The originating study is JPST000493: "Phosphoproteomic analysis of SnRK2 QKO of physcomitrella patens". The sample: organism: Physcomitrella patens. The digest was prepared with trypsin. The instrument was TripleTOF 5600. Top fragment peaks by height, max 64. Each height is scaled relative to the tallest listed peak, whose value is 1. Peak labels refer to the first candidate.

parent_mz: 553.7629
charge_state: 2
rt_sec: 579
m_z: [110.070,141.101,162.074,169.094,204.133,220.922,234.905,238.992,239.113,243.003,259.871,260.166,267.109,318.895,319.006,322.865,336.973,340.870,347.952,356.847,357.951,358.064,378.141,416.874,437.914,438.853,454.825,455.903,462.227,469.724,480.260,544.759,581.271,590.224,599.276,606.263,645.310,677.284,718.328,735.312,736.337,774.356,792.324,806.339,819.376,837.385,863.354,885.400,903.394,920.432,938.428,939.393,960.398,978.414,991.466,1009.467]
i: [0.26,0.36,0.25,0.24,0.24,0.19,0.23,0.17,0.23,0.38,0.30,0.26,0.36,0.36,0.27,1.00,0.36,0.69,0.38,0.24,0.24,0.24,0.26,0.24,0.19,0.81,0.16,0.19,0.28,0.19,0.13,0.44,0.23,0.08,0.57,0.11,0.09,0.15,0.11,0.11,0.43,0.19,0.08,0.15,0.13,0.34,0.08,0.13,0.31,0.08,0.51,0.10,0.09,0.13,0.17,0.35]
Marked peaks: y2 +GK = 204.133; y4 +EE = 462.227; y5 +H = 599.276; y6 +H = 736.337; y7 +T = 837.385; y8 +T = 938.428; y8++ = 469.724; y9 +A = 1009.467; b2 +PA = 169.094; b6 = 645.310; b7 +E = 774.356; b8 +E = 903.394; b9 +G = 960.398; y5-H2O = 581.271; y6-H2O = 718.328; y7-H2O = 819.376; y8-H2O = 920.432; y9-H2O = 991.466; b8-H2O = 885.400; a2 = 141.101; p-H2O++ = 544.759; immonium H = 110.070
Hits:
  PATTHHEEGK (firm)
Mods: none
Elemental formula: C46H71N15O17
Monoisotopic mass: 1105.5152 Da
Precursor mass error: -3.6 ppm
Share of listed intensity explained: 39%
Bonds covered: 9 of 9
Cleavage: one end was not made by the enzyme
Order taken from the database: none